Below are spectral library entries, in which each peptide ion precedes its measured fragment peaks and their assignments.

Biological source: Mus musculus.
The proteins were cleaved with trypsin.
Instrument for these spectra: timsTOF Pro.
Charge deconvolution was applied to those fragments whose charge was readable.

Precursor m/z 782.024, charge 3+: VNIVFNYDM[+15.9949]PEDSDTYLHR
214.118 60 = b2
282.181 39
299.205 25 = a3
312.174 20 = y2
327.201 203 = b3
361.186 16 = internal VFN
381.248 65
398.274 30 = a4
425.260 44 = y3
426.131 27 = internal YDM[+15.9949]
426.268 116 = b4
429.247 20
460.256 31
474.271 21 = internal NIVF
524.253 16 = internal VFNY
540.175 33 = internal NYDM[+15.9949]
540.208 51 = internal FNYD
545.343 24 = a5
573.338 51 = b5
588.324 33 = y4
640.276 21
687.243 54
687.378 29 = b6
689.373 53 = y5
786.391 16 = y6-H2O
787.320 18
804.398 35 = y6
891.430 87 = y7
1006.455 58 = y8
1094.485 20 = b9-H2O
1232.550 302 = y10
1315.589 30 = y11-CH4SO
1379.585 137 = y11
1476.604 16 = y12-H2O
1495.615 55
1657.673 173 = y13
1707.720 69 = y14-CH4SO
1753.698 37 = y14-H2O
1771.719 305 = y14
1782.695 20
1854.792 138 = y15-CH4SO
1900.768 95 = y15-H2O
1918.787 1000 = y15
1919.820 21
1929.754 55
1935.833 39
1953.854 109 = y16-CH4SO
1999.837 69 = y16-H2O
2017.857 671 = y16
2066.942 56 = y17-CH4SO
2113.909 25 = y17-NH3
2130.938 313 = y17
2245.983 71
2255.949 30
2299.041 23
2328.034 45
2340.655 27
2341.248 107
2343.539 16
2344.219 63
2345.049 88
2347.253 48
2347.920 17
2348.788 23
Estimated confidence: almost certain